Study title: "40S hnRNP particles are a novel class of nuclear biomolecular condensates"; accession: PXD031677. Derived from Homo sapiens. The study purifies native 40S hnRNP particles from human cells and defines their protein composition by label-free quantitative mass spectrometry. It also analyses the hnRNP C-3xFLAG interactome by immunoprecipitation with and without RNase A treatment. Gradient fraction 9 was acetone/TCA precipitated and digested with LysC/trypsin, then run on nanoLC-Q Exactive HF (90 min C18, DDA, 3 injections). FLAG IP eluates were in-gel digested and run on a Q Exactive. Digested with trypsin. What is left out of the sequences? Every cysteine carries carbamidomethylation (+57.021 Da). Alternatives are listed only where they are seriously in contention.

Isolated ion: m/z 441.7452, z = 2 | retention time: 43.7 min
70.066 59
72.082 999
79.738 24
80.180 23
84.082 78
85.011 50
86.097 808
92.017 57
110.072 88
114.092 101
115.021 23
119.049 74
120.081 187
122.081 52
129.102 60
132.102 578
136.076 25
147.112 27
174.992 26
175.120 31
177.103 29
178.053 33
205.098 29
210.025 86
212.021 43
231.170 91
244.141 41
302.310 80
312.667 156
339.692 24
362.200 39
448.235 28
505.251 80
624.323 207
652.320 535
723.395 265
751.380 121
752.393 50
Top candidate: SRGFGFVL
Probability: 0.95
PTMs: none; Intensity explained: 77%; Measured neutral mass: 881.476 Da; Order taken from the database: S1-R2, G3-F4
Annotated peaks: [(72.082, "immonium V"), (86.097, "immonium L/I"), (114.092, "y1-H2O"), (120.081, "immonium F"), (132.102, "y1"), (177.103, "GF-CO internal"), (205.098, "GF internal"), (231.170, "y2"), (244.141, "b2"), (448.235, "b4"), (505.251, "b5"), (624.323, "a6"), (652.320, "b6"), (723.395, "a7"), (751.380, "b7")]